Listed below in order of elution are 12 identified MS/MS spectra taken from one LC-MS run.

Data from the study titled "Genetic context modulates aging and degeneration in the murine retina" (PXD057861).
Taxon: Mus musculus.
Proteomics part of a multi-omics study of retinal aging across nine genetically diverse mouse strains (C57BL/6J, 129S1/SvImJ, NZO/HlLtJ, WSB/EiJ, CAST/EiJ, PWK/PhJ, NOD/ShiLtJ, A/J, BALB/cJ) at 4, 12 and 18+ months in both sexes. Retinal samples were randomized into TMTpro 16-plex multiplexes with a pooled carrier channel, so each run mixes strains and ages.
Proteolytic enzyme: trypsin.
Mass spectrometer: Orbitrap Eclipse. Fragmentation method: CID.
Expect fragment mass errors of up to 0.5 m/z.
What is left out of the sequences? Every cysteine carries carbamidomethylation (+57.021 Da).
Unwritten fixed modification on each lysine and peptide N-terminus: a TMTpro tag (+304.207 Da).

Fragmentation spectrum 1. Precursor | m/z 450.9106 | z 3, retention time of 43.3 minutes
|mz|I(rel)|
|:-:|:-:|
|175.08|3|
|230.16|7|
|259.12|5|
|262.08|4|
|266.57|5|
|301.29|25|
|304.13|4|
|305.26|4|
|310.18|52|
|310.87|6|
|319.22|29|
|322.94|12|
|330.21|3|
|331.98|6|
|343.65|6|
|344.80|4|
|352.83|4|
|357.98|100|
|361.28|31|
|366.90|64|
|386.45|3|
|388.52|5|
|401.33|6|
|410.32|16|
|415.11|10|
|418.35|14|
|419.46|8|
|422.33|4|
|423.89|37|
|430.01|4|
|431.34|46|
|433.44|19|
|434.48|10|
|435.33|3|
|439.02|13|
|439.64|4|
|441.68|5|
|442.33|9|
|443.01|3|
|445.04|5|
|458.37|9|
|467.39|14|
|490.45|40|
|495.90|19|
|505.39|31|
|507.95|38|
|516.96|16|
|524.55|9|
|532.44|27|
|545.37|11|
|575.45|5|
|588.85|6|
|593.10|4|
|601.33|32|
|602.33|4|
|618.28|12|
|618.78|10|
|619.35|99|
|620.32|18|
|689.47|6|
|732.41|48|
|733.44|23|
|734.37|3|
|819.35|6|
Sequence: QVSIEEGER (confident, 99%)
Ions assigned: 175.08 = y1 | 304.13 = y2 | 310.18 = y5++ | 357.98 = b4-H2O++ or y6-H2O++ | 361.28 = y3 | 366.90 = y6++ or b4++ | 410.32 = y7++ | 431.34 = b5++ | 433.44 = b1 | 490.45 = y4 | 495.90 = b6++ | 524.55 = b7++ | 532.44 = b2 | 588.85 = b8++ | 619.35 = y5 or b3 | 732.41 = y6 | 733.44 = y6 13C | 819.35 = y7

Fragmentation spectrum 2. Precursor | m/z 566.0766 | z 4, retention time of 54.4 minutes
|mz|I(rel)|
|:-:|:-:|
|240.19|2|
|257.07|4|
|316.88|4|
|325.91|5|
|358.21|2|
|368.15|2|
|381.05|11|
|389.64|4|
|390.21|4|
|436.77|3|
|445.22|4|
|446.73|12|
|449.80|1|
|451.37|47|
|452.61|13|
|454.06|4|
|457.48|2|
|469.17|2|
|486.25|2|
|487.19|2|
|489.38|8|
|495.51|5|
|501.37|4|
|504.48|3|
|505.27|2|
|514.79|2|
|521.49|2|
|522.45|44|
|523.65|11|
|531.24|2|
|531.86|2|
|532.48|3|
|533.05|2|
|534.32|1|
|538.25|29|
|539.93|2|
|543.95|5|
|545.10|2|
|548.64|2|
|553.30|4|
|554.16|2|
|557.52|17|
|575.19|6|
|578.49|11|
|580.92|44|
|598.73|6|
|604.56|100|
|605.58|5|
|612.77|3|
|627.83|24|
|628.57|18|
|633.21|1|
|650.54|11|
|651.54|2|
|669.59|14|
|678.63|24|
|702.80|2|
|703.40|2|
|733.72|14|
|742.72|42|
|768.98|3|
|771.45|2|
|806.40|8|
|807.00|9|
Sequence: GNLTHSLQVTQQQAK (confident, 99%)
Ions assigned: 451.37 = y1 | 522.45 = y2 | 578.49 = b8++ | 627.83 = b9++ | 650.54 = y3 | 651.54 = y3 13C | 669.59 = b10-H2O++ | 678.63 = b10++ | 733.72 = b11-H2O++ | 742.72 = b11++ | 806.40 = b12++

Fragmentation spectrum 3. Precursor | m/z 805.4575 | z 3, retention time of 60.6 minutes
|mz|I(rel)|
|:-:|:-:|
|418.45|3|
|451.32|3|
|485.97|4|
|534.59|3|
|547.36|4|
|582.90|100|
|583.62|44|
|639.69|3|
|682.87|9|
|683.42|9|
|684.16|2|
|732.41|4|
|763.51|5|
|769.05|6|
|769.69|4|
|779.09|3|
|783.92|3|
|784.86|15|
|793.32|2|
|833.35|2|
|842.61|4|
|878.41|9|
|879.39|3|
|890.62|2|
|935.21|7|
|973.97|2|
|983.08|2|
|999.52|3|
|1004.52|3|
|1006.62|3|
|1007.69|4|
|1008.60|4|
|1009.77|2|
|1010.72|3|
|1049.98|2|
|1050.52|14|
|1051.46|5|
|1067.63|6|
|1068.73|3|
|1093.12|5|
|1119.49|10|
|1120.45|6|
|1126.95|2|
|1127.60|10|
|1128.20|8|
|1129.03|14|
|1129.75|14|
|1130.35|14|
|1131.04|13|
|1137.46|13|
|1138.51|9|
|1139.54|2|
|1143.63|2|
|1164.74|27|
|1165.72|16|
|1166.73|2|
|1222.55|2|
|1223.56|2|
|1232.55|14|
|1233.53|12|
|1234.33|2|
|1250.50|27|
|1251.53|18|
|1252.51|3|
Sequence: LESEDGDSIPPSKK (confident, 99%)
Ions assigned: 451.32 = y1 | 485.97 = y3++ | 547.36 = b2 | 582.90 = y5++ | 683.42 = y7++ | 769.05 = y9++ | 878.41 = b5 | 879.39 = b5 13C | 1050.52 = b7 | 1051.46 = b7 13C | 1067.63 = y4 | 1068.73 = y4 13C | 1119.49 = b8-H2O | 1120.45 = b8-H2O 13C | 1137.46 = b8 | 1138.51 = b8 13C | 1164.74 = y5 | 1165.72 = y5 13C | 1232.55 = b9-H2O | 1233.53 = b9-H2O 13C | 1250.50 = b9 | 1251.53 = b9 13C

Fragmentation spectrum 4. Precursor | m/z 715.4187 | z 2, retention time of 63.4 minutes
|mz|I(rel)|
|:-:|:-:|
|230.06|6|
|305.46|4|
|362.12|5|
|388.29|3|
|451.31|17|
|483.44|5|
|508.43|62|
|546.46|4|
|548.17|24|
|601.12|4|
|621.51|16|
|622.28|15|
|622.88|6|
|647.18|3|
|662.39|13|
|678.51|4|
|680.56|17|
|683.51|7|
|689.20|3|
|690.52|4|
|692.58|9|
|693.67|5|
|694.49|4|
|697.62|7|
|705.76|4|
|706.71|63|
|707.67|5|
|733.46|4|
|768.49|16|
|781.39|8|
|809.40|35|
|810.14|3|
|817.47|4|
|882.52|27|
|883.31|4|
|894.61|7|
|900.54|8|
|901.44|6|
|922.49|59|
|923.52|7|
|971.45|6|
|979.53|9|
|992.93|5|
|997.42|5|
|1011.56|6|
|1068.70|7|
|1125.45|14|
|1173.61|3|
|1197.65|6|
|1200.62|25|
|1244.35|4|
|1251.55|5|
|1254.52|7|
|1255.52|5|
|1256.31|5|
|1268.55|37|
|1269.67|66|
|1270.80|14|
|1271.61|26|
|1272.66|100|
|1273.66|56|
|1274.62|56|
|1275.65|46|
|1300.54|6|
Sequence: GGENFIGK (confident, 99%)
Ions assigned: 362.12 = b1 | 451.31 = y1 | 508.43 = y2 | 548.17 = b3 | 621.51 = y3 | 662.39 = b4 | 706.71 = precursor-H2O++ | 768.49 = y4 | 781.39 = a5 | 809.40 = b5 | 882.52 = y5 | 922.49 = b6 | 923.52 = b6 13C | 979.53 = b7 | 1011.56 = y6 | 1068.70 = y7

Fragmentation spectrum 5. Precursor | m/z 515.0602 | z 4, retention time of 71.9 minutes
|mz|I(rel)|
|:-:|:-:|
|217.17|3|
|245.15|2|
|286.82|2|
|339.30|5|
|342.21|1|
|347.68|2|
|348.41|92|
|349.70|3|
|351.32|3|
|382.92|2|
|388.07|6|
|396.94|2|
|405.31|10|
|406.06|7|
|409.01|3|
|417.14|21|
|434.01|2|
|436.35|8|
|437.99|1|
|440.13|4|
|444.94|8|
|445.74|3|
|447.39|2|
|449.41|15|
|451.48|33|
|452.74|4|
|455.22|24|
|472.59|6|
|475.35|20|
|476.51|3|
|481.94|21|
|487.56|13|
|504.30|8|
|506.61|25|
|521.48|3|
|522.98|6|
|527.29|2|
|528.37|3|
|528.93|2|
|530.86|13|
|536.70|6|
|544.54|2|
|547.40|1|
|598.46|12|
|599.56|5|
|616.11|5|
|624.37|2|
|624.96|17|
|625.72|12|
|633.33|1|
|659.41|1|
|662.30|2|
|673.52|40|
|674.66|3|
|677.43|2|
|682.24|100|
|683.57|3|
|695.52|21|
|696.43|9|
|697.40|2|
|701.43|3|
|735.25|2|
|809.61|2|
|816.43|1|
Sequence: GIPEDKNPFK (confident, 99%)
Ions assigned: 348.41 = y3++ | 405.31 = y4++ | 451.48 = y1 | 475.35 = b2 | 476.51 = b2 13C | 598.46 = y2 | 599.56 = y2 13C | 624.96 = b6++ | 682.24 = b7++ | 695.52 = y3 | 696.43 = y3 13C | 701.43 = b4 | 809.61 = y4

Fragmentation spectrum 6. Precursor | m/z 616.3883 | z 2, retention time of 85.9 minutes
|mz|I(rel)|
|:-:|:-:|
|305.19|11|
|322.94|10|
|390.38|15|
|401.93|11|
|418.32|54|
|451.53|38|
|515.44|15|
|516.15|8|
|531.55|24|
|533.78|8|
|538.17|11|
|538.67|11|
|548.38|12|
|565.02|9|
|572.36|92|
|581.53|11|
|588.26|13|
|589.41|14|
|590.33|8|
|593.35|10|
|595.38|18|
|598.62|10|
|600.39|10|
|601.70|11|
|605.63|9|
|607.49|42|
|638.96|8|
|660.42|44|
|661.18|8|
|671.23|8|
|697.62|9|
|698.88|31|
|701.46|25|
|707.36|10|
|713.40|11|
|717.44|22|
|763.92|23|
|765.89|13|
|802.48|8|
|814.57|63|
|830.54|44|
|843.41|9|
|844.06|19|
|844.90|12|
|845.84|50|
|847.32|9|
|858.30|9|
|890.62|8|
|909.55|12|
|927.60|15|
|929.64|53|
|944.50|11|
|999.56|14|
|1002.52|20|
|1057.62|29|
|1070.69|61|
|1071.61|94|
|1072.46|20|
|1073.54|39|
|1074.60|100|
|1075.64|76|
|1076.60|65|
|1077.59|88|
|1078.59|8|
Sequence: LLEGIVQR (confident, 99%)
Ions assigned: 390.38 = a1 | 418.32 = b1 | 515.44 = y4 | 531.55 = b2 | 572.36 = y5 | 607.49 = precursor-H2O++ | 660.42 = b3 | 701.46 = y6 | 717.44 = b4 | 814.57 = y7 | 830.54 = b5 | 929.64 = b6 | 1057.62 = b7

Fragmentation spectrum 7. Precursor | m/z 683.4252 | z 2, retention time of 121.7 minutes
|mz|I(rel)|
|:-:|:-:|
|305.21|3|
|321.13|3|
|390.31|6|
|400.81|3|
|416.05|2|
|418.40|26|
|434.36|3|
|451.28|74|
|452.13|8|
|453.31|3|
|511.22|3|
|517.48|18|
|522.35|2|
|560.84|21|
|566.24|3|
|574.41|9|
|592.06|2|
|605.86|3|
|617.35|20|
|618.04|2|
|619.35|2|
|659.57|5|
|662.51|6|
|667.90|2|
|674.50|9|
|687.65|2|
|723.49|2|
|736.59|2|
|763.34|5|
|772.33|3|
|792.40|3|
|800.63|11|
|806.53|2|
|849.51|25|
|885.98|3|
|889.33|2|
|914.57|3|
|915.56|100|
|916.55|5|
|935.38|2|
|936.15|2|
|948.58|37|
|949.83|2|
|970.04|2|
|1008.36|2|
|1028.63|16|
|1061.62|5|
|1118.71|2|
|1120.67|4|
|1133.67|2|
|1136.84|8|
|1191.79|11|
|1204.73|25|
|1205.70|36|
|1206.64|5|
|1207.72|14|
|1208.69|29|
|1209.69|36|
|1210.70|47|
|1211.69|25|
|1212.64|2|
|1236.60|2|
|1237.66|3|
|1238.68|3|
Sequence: LVGLLDLYR (confident, 99%)
Ions assigned: 321.13 = y2-NH3 | 390.31 = a1 | 418.40 = b1 | 434.36 = y3-NH3 | 451.28 = y3 | 452.13 = y3 13C | 517.48 = b2 | 566.24 = y4 | 574.41 = b3 | 659.57 = a4 | 674.50 = precursor-H2O++ | 687.65 = b4 | 792.40 = y6 | 800.63 = b5 | 849.51 = y7 | 915.56 = b6 | 916.55 = b6 13C | 948.58 = y8 | 1028.63 = b7 | 1191.79 = b8

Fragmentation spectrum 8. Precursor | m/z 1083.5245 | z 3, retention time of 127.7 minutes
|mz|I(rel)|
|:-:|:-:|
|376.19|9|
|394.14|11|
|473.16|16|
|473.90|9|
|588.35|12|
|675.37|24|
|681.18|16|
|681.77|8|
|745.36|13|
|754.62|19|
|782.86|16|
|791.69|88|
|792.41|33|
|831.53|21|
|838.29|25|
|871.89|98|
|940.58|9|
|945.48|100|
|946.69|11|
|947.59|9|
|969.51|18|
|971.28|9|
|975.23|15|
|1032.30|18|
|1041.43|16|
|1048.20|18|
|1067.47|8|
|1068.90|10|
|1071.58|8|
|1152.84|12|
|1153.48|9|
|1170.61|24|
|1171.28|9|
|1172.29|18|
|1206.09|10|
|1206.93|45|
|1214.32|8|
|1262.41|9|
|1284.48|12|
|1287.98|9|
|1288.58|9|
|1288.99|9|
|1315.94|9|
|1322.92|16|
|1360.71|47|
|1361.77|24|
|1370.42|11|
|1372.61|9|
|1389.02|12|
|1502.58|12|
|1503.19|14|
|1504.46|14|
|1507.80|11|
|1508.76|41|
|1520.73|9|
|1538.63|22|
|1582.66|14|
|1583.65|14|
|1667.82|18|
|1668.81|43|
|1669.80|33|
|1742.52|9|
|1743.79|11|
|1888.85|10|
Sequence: ALVGWNSGDGVFCPGGSISNMYAMNLAR (confident, 99%)
Ions assigned: 376.19 = b1 | 473.16 = y4 | 588.35 = b3 | 675.37 = y6 | 791.69 = y15++ | 831.53 = b5 | 838.29 = y7 | 871.89 = y16++ | 969.51 = y8 | 1071.58 = b8-H2O or y20-H2O++ | 1152.84 = y22++ | 1153.48 = y10-NH3 | 1170.61 = y10 | 1206.09 = b21++ | 1287.98 = b22++ | 1360.71 = b11 | 1361.77 = b11 13C | 1389.02 = b24++ | 1502.58 = b26++ | 1507.80 = b12 | 1667.82 = b13 | 1888.85 = y17

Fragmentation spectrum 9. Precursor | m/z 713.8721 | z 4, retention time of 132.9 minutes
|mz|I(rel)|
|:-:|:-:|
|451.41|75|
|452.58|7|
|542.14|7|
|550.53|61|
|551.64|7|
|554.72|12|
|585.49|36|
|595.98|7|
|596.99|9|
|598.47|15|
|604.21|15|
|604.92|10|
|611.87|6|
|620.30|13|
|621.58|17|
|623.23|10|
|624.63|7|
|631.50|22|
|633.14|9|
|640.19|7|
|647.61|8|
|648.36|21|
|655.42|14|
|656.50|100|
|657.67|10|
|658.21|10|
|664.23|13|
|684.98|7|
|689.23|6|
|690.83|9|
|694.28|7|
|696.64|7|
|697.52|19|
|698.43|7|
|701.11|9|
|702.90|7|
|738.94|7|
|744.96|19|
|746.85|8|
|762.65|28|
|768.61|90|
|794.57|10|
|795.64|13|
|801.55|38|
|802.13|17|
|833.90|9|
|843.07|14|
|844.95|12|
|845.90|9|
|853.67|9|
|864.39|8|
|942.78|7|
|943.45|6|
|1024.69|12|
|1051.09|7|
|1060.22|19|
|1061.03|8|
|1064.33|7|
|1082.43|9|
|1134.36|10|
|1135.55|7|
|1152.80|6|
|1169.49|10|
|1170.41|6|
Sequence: WESPYDSPDQDLFYAIAVK (probable, 90%)
Ions assigned: 451.41 = y1 | 452.58 = y1 13C | 550.53 = y2 | 551.64 = y2 13C | 585.49 = b7++ | 620.30 = b2 | 621.58 = y3 | 1024.69 = b14++ | 1051.09 = b15-H2O++ | 1060.22 = b15++ | 1082.43 = b6 | 1169.49 = b7 | 1170.41 = b7 13C

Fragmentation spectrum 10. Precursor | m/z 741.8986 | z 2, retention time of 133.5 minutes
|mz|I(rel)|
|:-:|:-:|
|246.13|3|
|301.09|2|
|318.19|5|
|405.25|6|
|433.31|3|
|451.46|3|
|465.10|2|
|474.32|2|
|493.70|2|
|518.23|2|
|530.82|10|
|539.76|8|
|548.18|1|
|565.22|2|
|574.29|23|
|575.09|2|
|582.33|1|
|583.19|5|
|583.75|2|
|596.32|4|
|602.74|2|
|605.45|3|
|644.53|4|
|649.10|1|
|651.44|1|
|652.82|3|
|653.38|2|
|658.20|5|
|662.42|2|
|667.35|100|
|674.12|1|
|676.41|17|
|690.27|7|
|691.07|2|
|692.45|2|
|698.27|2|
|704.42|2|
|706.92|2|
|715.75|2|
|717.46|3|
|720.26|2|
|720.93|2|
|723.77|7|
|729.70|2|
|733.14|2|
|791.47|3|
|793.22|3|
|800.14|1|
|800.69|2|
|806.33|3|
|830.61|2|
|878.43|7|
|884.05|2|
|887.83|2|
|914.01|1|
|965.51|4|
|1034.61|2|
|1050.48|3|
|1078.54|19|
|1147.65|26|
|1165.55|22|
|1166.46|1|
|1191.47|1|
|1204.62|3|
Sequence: QWATSSLSWL (confident, 99%)
Ions assigned: 318.19 = y2 | 433.31 = b1 | 518.23 = y4 | 605.45 = y5 | 662.42 = a3 | 690.27 = b3 | 692.45 = y6 | 791.47 = b4 | 878.43 = b5 | 965.51 = b6 | 1050.48 = y9 | 1078.54 = b7 | 1147.65 = b8-H2O | 1165.55 = b8 | 1166.46 = b8 13C

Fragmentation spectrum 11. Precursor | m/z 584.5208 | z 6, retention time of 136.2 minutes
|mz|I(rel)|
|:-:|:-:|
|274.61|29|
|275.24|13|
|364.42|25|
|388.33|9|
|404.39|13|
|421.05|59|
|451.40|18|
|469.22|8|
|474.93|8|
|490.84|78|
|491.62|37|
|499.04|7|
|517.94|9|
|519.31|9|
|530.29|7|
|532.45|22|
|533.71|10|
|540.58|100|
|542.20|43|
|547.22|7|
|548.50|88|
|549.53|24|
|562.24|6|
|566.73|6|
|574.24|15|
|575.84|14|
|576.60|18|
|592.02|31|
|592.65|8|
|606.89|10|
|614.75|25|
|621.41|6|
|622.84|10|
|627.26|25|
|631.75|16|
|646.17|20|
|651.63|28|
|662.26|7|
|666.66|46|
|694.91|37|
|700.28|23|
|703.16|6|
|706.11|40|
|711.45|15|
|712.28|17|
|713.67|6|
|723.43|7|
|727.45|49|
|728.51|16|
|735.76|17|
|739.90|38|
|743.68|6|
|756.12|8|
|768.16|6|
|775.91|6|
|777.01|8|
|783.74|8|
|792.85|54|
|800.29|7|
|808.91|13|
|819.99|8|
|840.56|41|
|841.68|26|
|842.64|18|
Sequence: VPLLLPNVSALESQIEMGNIVKPK (confident, 99%)
Ions assigned: 404.39 = b1 | 451.40 = y1 | 540.58 = y4++ | 548.50 = y2 | 549.53 = y2 13C | 651.63 = y12+++ | 727.45 = b4 | 728.51 = b4 13C | 756.12 = y15+++ | 840.56 = b5 | 841.68 = b5 13C

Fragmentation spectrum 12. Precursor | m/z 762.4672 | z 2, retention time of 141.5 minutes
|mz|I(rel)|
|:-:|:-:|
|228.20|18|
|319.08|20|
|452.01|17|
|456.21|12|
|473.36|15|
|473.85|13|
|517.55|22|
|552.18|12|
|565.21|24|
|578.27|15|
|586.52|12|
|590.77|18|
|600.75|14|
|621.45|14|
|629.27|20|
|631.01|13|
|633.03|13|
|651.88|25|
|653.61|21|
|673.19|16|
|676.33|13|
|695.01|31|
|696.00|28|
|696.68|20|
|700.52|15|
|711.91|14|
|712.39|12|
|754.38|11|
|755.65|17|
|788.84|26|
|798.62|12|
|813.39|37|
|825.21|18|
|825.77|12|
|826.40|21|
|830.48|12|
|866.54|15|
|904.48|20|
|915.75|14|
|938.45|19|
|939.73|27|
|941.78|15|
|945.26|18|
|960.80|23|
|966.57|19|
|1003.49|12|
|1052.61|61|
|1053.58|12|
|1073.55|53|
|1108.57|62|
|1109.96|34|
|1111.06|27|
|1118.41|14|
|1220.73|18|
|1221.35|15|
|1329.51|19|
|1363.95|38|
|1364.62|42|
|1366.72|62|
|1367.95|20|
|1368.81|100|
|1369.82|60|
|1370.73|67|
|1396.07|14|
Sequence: FLFILLGPSGR (probable, 90%)
Ions assigned: 319.08 = y3 | 452.01 = b1 | 456.21 = y5-NH3 | 473.36 = y5 | 565.21 = b2 | 712.39 = b3 | 825.21 = b4 | 938.45 = b5 | 1108.57 = b7